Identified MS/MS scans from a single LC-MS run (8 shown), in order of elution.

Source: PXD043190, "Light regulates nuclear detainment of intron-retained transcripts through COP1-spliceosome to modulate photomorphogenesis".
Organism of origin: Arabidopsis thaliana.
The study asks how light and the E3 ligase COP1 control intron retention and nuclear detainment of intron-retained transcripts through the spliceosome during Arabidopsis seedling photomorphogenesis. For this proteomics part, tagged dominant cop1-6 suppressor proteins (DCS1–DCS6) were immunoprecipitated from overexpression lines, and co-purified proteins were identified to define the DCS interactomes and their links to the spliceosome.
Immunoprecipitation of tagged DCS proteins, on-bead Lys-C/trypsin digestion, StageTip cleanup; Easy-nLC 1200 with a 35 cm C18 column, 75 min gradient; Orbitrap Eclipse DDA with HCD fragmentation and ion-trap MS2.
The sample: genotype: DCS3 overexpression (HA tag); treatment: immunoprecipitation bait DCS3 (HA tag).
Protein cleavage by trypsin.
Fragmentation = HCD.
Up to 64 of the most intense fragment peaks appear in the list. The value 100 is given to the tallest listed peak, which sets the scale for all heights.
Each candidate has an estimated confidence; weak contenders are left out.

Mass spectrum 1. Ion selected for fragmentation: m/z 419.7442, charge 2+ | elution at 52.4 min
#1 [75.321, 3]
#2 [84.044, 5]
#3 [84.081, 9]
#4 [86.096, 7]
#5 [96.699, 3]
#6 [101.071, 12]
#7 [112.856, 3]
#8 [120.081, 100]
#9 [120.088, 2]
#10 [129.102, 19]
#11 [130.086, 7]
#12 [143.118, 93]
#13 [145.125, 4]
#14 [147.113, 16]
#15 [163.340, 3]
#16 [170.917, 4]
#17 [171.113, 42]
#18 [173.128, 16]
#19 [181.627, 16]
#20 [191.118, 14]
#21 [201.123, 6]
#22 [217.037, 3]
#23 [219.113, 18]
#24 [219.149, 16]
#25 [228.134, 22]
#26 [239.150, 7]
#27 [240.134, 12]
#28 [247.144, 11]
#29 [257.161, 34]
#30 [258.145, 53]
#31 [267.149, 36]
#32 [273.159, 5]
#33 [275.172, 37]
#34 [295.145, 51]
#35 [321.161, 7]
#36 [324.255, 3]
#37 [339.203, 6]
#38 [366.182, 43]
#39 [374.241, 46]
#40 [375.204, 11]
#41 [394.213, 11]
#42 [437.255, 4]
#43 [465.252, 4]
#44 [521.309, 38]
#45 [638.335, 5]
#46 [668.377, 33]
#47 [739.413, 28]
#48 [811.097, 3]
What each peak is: y_1+ +K 147.113; y_2+ +Q 275.172; y_3+ +V 374.241; y_4+ +F 521.309; y_5+ +F 668.377; y_6+ +A 739.413; b_2+ +VA 171.113; b_4+ +FF 465.252; y_1-H2O+ 129.102; y_1-NH3+ 130.086; y_2-H2O+ 257.161; y_2-NH3+ 258.145; a_2+ 143.118; a_4+ 437.255; int. AF-CO 191.118; int. AF 219.113; int. FV-CO 219.149; int. VQ 228.134; int. FV 247.144; int. FF-CO 267.149; int. FF 295.145; int. AFF 366.182; int. FVQ 375.204; int. FFV 394.213; immonium Q-NH3 84.044; immonium K-NH3 84.081; immonium Q 101.071; immonium F 120.081
Peptide candidates: {"VAFFVQK": 0.99}
Formula: C42H63N9O9; Mass error: -1.2 ppm

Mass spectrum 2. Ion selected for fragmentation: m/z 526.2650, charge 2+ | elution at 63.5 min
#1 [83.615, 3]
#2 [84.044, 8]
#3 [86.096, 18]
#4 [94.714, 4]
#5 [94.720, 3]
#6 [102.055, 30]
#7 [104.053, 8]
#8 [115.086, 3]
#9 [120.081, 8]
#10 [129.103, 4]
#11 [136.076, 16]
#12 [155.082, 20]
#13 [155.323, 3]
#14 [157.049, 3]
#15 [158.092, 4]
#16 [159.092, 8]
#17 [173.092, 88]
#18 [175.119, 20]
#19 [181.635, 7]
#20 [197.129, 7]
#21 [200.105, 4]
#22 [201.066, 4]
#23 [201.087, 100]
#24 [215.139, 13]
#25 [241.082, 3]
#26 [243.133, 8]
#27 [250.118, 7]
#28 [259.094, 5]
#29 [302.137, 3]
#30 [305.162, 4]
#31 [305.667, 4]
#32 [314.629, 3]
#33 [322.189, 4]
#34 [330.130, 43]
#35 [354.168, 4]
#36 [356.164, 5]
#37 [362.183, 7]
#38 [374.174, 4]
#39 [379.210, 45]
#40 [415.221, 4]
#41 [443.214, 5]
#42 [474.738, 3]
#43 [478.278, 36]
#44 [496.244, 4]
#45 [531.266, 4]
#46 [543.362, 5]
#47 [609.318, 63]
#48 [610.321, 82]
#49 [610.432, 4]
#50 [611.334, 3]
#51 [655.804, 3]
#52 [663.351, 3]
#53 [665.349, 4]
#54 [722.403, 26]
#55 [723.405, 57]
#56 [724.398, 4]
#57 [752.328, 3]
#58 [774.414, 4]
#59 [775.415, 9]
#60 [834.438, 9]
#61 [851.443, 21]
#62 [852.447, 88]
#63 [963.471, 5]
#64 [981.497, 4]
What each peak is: y_1+ +R 175.119; y_2+ +F 322.189; y_3+ +G 379.210; y_4+ +V 478.278; y_5+ +M 609.318; y_5++ 305.162; y_6+ +I 722.403; y_7+ +E 851.443; b_2+ +AE 201.087; b_3+ +E 330.130; b_4+ +I 443.214; y_1-NH3+ 158.092; y_3-NH3+ 362.183; a_2+ 173.092; a_3+ 302.137; a_4+ 415.221; int. EI-CO 215.139; int. EE-H2O 241.082; int. EI 243.133; int. EE 259.094; int. EIM-H2O 356.164; int. EIM 374.174; immonium E-H2O 84.044; immonium L/I 86.096; immonium E 102.055; immonium M 104.053; immonium F 120.081
Peptide candidates: {"AEEIMVGFR": 0.99}
Formula: C46H74N12O14S; Mass error: -1.3 ppm

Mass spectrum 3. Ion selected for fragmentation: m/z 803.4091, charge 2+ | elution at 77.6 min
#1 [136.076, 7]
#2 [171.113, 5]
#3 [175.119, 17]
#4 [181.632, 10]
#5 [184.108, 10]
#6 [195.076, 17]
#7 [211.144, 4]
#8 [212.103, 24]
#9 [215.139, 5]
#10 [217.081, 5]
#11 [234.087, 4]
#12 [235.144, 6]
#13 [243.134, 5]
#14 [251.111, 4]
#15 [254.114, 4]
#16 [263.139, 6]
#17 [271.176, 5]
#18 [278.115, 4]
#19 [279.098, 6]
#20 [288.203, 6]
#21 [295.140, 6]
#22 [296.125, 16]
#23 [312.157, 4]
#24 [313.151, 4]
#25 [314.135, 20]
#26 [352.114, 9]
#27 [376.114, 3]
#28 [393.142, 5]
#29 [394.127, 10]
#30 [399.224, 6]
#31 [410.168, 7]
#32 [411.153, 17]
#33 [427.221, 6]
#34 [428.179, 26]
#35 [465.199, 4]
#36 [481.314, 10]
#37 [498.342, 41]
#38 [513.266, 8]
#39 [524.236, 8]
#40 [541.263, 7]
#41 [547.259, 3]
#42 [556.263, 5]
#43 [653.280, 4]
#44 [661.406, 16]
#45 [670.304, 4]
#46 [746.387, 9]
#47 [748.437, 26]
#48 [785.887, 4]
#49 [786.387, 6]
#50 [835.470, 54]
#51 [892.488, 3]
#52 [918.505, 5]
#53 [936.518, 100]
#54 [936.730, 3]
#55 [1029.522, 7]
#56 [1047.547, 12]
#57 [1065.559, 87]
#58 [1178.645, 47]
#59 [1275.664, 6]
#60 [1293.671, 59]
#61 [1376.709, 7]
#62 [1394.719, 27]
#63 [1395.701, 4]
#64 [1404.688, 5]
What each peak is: y_1+ +R 175.119; y_2+ +L 288.203; y_4+ +PI 498.342; y_5+ +Y 661.406; y_6+ +S 748.437; y_7+ +S 835.470; y_8+ +T 936.518; y_9+ +E 1065.559; y_10+ +L 1178.645; y_11+ +D 1293.671; y_12+ +T 1394.719; y_13++ +P 746.387; b_2+ +NP 212.103; b_3+ +T 313.151; b_4+ +D 428.179; b_5+ +L 541.263; b_6+ +E 670.304; y_2-NH3+ 271.176; y_4-NH3+ 481.314; y_8-H2O+ 918.505; y_9-H2O+ 1047.547; y_11-H2O+ 1275.664; y_12-H2O+ 1376.709; b_2-NH3+ 195.076; b_3-H2O+ 295.140; b_3-NH3+ 296.125; b_4-H2O+ 410.168; b_4-NH3+ 411.153; b_5-NH3+ 524.236; b_6-NH3+ 653.280; a_2+ 184.108; a_5+ 513.266; int. PI 211.144; int. LE-CO 215.139; int. TD 217.081; int. LE 243.134; int. PTD 314.135; int. PTDL 427.221; int. PTDLE 556.263; immonium Y 136.076
Peptide candidates: {"NPTDLETSSYPILR": 0.99}
Formula: C70H112N18O25; Mass error: -0.6 ppm

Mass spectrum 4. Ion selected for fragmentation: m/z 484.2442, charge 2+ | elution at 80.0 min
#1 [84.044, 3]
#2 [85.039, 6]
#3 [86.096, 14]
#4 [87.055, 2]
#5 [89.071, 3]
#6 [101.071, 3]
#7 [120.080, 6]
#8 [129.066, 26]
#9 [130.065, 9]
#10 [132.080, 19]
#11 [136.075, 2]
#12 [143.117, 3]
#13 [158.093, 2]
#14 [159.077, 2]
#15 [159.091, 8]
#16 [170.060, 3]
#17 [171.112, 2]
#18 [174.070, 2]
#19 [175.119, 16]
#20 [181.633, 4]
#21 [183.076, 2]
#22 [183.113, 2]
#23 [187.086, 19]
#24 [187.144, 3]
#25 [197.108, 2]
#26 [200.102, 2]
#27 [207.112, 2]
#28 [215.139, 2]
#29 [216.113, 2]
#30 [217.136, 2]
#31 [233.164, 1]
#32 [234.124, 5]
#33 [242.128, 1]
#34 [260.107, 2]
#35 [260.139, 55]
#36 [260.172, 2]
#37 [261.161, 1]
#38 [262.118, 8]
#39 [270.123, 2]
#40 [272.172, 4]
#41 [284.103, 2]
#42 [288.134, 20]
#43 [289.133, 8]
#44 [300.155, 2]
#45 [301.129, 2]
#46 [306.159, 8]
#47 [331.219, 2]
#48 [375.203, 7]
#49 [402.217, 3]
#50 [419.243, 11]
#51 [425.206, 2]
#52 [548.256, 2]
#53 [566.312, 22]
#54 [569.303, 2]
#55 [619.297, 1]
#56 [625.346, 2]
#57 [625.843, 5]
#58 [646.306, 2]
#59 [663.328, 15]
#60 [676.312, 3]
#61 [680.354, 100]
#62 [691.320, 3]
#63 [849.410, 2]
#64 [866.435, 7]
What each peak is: y_1+ +R 175.119; y_2+ +M 306.159; y_3+ +I 419.243; y_4+ +F 566.312; y_5+ +N 680.354; y_6+ +W 866.435; b_2+ +TW 288.134; y_1-NH3+ 158.093; y_2-NH3+ 289.133; y_3-NH3+ 402.217; y_5-NH3+ 663.328; y_6-NH3+ 849.410; y_6-NH3++ 425.206; b_2-H2O+ 270.123; a_2+ 260.139; int. FI-CO 233.164; int. NF-CO 234.124; int. FI 261.161; int. NF 262.118; int. WN 301.129; int. NFI 375.203; immonium L/I 86.096; immonium N 87.055; immonium F 120.080; immonium W 159.091
Peptide candidates: {"TWNFIMR": 0.99}
Formula: C45H66N12O10S; Mass error: -0.7 ppm

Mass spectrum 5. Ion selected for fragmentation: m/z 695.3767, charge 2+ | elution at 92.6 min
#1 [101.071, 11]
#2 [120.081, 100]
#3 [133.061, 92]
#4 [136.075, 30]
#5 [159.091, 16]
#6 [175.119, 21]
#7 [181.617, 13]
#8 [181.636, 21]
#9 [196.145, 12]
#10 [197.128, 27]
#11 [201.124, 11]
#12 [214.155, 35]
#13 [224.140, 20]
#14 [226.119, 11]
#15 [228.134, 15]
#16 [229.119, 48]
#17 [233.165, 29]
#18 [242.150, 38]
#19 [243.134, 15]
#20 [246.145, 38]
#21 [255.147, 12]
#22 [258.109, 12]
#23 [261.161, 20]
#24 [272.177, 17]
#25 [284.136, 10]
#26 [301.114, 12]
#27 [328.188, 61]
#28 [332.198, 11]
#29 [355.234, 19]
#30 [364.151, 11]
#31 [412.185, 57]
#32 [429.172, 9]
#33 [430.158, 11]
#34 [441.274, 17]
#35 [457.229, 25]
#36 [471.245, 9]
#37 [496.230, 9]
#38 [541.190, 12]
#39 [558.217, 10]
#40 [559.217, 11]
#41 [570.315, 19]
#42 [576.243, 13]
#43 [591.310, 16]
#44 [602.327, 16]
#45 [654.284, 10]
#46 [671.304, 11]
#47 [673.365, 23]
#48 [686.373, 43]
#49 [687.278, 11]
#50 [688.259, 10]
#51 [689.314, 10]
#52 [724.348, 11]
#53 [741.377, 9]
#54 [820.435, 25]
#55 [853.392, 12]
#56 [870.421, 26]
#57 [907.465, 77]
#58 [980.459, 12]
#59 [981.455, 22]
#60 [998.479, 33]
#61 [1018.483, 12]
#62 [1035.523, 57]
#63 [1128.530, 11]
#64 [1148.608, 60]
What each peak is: y_1+ +R 175.119; y_5+ 602.327; y_6+ +A 673.365; y_7+ +F 820.435; y_8+ +S 907.465; y_9+ +Q 1035.523; y_10+ +L 1148.608; b_2+ +QL 242.150; b_3+ +L 355.234; b_2-H2O+ 224.140; a_1+ 101.071; a_2+ 214.155; precursor-H2O++ 686.373; immonium F 120.081
Peptide candidates: {"QLLQSFAQELGR": 0.99}
Formula: C61H100N18O19; Mass error: -1.7 ppm

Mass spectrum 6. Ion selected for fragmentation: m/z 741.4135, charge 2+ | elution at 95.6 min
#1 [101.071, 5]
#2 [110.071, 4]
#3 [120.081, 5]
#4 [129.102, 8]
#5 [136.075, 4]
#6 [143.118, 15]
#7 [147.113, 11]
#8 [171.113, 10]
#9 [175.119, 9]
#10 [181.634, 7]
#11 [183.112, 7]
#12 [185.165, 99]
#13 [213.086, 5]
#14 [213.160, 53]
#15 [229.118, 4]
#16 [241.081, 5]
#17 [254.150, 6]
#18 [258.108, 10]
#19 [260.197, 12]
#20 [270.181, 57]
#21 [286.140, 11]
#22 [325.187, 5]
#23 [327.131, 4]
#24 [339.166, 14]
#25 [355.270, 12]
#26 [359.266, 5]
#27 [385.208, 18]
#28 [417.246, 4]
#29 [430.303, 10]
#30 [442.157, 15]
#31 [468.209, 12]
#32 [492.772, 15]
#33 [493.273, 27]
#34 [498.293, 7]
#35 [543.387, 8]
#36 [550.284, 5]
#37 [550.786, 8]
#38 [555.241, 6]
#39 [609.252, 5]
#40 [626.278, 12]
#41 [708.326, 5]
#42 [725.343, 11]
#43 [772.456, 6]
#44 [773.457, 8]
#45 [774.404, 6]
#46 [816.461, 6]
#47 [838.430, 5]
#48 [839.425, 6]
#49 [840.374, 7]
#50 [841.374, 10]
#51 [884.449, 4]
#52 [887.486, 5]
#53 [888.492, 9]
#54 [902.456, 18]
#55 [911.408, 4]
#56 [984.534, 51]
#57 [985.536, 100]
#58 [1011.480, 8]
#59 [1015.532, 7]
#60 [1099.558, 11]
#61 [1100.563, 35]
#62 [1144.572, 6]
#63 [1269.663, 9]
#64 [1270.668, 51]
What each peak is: y_1+ +K 147.113; y_2+ +L 260.197; y_3+ +V 359.266; y_4+ +A 430.303; y_5+ +L 543.387; y_7+ +ND 772.456; y_8+ +D 887.486; y_9+ +P 984.534; y_9++ 492.772; y_10+ +D 1099.558; y_10++ 550.284; y_12+ +GL 1269.663; b_2+ +IV 213.160; b_3+ +G 270.181; b_5+ +LD 498.293; y_1-H2O+ 129.102; a_2+ 185.165; int. GLD 286.140; int. PDN 327.131; int. VGLD 385.208; int. DPDN 442.157; int. PDNDL 555.241; int. PDNDLA 626.278
Peptide candidates: {"IVGLDPDNDLAVLK": 0.99}
Formula: C66H112N16O22; Mass error: -0.9 ppm

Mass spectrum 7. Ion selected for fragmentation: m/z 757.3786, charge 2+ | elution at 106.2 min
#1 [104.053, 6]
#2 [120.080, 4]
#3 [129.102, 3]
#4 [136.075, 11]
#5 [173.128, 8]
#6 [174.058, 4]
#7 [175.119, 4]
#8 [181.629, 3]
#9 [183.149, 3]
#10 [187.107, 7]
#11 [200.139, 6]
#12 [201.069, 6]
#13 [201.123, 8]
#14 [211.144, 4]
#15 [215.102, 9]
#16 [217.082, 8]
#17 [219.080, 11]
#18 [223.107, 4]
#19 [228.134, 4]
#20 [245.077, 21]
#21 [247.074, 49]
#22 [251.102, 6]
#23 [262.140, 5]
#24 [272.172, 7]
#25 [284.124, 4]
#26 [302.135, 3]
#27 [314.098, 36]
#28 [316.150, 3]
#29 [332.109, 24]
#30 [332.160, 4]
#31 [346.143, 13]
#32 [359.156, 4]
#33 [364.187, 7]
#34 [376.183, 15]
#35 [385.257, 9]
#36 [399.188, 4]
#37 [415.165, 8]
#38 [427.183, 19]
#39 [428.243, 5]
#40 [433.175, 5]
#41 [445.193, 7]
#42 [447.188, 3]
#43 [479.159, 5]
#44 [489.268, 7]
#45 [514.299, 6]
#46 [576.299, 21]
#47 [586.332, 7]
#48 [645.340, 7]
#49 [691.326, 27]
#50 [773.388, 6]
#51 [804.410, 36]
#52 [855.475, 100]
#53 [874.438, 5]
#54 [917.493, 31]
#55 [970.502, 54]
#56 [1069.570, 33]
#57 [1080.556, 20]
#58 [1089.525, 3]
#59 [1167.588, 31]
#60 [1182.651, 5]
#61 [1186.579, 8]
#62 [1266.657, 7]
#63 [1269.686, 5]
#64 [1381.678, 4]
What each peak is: y_1+ +R 175.119; y_2+ +P 272.172; y_3+ +L 385.257; y_4+ +E 514.299; y_5+ +M 645.340; y_7+ +PL 855.475; y_7++ 428.243; y_8+ +D 970.502; y_9+ +V 1069.570; y_10+ +L 1182.651; y_11+ +S 1269.686; b_2+ +DE 245.077; b_3+ +S 332.109; b_4+ +L 445.193; b_3-H2O+ 314.098; b_4-H2O+ 427.183; a_2+ 217.082; int. SL-CO 173.128; int. PL-CO 183.149; int. VD-CO 187.107; int. SL 201.123; int. PL 211.144; int. VD 215.102; immonium M 104.053
Peptide candidates: {"DESLVDPLMELPR": 0.99}
Formula: C65H108N16O23S; Mass error: -4.5 ppm

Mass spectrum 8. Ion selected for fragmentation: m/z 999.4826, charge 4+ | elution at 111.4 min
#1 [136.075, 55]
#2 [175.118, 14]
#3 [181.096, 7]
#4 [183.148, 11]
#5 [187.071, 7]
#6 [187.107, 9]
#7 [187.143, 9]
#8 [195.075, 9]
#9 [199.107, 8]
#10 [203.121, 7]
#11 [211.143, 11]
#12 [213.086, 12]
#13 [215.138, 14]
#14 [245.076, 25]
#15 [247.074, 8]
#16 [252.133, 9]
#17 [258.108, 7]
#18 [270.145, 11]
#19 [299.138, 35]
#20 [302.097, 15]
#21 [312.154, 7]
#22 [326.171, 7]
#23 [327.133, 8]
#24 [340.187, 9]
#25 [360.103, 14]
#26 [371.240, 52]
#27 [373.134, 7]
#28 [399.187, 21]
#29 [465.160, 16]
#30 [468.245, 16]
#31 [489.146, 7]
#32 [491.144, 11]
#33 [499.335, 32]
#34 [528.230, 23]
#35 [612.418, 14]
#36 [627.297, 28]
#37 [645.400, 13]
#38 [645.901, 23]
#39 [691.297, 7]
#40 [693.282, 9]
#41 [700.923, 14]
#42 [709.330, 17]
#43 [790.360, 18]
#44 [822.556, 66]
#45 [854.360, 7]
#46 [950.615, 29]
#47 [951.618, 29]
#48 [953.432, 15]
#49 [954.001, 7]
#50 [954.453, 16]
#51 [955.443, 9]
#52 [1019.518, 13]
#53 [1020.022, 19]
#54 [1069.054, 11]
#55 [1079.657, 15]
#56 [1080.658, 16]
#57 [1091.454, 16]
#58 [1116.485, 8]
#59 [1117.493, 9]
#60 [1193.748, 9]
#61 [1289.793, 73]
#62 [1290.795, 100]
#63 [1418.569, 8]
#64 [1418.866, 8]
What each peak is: y_1+ +R 175.118; y_3+ +PV 371.240; y_4+ +K 499.335; y_5+ +I 612.418; y_7+ +PI 822.556; y_8+ +Q 950.615; y_9+ +E 1079.657; y_11+ +PL 1289.793; y_11++ 645.400; b_2+ +YY 327.133; b_7+ 854.360; b_8+ +V 953.432; b_9+ +Y 1116.485; y_12-NH3++ 700.923; a_2+ 299.138; int. PTA-H2O 252.133; int. PTA 270.145; int. GED 302.097; int. PLE 340.187; int. DED 360.103; int. DEQ 373.134; int. PTAE 399.187; int. YGED 465.160; int. EQPL 468.245; int. DEDE 489.146; int. MDED 491.144; int. PTAEE 528.230; int. PTAEEV 627.297; immonium Y 136.075; y_8+ isotope 951.618; y_9+ isotope 1080.658; b_9+ isotope 1117.493; y_11+ isotope 1290.795
Peptide candidates: {"YYPTAEEVYGEDVETLVMDEDEQPLEQPIIKPVR": 0.90}
Formula: C178H272N40O62S; Mass error: -1.7 ppm